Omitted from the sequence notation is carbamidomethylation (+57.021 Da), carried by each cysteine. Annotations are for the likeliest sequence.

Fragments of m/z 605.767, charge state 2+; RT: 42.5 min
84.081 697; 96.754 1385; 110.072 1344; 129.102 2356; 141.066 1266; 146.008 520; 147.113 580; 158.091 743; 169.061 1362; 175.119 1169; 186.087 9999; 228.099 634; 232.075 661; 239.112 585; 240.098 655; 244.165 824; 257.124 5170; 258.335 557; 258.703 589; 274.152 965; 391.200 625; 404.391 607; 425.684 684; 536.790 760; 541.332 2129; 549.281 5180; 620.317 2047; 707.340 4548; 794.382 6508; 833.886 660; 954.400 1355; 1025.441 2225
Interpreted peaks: 186.087 = b2, 794.382 = y7, 549.281 = y4, 257.124 = b3, 707.340 = y6, 1025.441 = y9, 620.317 = y5, 169.061 = b2-NH3, 954.400 = y8, 175.119 = y1, 158.091 = a2, 232.075 = int. AC, 240.098 = b3-NH3, 239.112 = b3-H2O
Proposed peptide: ANACSSAPYNR
Estimated probability: 99%
Modifications: only the fixed ones
Chemical formula: C48H75N17O18S
Calculated mass: 1209.5197 Da
Intensity explained: 71%
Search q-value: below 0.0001
Stretches of unproven order: A1-N2, P8-N10

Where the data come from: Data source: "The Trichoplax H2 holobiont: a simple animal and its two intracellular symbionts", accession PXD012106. Sample origin: Trichoplax sp. H2. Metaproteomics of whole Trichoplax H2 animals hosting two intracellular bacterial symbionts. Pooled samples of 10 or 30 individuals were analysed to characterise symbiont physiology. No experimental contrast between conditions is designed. Conditions of this sample: material: whole animals. Digestion: trypsin. The peptide ions were fragmented by HCD; the mass spectrometer was Q Exactive.